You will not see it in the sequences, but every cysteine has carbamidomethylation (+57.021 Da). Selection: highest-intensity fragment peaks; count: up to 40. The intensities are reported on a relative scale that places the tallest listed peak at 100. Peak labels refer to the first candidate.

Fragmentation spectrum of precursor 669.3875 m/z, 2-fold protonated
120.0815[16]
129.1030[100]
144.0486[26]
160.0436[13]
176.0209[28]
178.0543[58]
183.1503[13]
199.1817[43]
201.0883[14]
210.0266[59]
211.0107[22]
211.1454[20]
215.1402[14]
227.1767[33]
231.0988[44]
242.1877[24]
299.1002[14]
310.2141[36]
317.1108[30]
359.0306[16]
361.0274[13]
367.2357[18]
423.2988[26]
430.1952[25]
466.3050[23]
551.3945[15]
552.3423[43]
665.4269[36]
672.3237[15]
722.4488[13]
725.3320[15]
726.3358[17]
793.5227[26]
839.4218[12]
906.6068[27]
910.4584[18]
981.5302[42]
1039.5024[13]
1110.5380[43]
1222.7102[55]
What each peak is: 231.0988 = y2; 242.1877 = b2; 310.2141 = PIV internal; 317.1108 = GGSD internal; 423.2988 = PIVL internal; 551.3945 = b5; 552.3423 = PIVLE internal; 665.4269 = PIVLEL internal; 793.5227 = b7; 906.6068 = b8; 981.5302 = y10-H2O; 1222.7102 = b12
Proposed sequence: IKPIVLELGGSDP, probability 99%
Mods: none
Molecular formula: C61H104N14O19
Calculated mass: 1336.7602 Da
Error: +0.2 ppm
Cleavages seen: 6 of 12
Protein match: Similar to succinate-semialdehyde dehydrogenase [NADP+] (gabD, Q1Q6T5)
Residues: 222-234
Observed mass: 1336.760 Da
Specificity: one end was not made by the enzyme
Residues the ladder does not order: I1-K2, P3-V5, L6-E7, G9-S11

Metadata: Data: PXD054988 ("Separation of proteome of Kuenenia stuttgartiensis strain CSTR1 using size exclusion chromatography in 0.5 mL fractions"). This one is from Candidatus Kuenenia stuttgartensis. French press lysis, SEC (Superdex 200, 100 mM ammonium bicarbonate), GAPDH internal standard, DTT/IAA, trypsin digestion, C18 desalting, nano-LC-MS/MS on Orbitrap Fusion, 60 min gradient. Conditions of this sample: run type: fraction series; strain: CSTR1; material: cell extract; extract: size exclusion fraction F17 (0.5 mL); fraction: F17. The enzyme used for digestion was trypsin. Recorded with HCD fragmentation (instrument: Orbitrap Fusion).